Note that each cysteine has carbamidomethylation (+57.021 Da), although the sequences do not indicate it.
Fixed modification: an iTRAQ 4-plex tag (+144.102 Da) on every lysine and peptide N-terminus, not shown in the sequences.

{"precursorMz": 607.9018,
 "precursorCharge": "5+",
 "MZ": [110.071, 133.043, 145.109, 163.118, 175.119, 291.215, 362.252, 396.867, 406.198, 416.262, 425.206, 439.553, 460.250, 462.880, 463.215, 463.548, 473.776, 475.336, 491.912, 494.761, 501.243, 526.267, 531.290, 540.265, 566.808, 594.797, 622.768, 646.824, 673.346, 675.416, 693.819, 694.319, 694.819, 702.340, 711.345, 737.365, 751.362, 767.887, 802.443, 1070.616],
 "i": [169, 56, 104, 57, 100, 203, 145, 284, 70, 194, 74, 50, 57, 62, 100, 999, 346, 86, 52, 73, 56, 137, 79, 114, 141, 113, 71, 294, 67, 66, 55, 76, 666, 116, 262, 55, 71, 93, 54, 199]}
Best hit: VNKECCHGDLLECADDRAELAK (prob. 99%)
Modifications: only the fixed ones; Calculated monoisotopic mass: 3034.4636 Da; Precursor mass error: +3.0 ppm; Bonds covered: 16 of 21; Stretches of unproven order: V1-C5, A18-E19
Assigned peaks: 291.22 = y1, 362.25 = y2, 475.34 = y3, 675.42 = y5, 416.26 = y6++, 473.78 = y7++, 531.29 = y8++, 566.81 = y9++, 646.82 = y10++, 711.35 = y11++, 767.89 = y12++, 460.25 = b5++, 540.27 = b6++, 406.20 = b7+++, 425.21 = b8+++, 694.82 = b9++, 463.55 = b9+++, 751.36 = b10++, 501.24 = b10+++, 702.34 = y11-H2O++, 110.07 = imm(H), 133.04 = imm(C(cam)), 145.11 = cleaved tag

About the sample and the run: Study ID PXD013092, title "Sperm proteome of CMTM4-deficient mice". Organism of origin: Mus musculus. The sample: material: sperm; itraq mix: Cmtm4 knockout and wild type. Proteins were digested with trypsin. Spectra from Q Exactive.